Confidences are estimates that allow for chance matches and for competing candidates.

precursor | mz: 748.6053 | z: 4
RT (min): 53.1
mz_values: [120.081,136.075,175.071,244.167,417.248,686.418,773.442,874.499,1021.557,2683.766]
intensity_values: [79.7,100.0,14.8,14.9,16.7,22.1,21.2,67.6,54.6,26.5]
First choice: SSGGSGGGPLSHFYSGSPTSYFTSGLQAGLK
Assignment confidence: toss-up, 60%
Could also be: none found
Observed mass: 2990.392 Da
Ions assigned:
mz,ion
686.418,y7
773.442,y8
874.499,y9
1021.557,y10
175.071,b2
120.081,immonium F
136.075,immonium Y

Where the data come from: The sample under study is from Homo sapiens. Conditions of this sample: extract: immunoprecipitation of PFN1. The digest was prepared with trypsin. MS instrument: Q Exactive | fragmentation: HCD.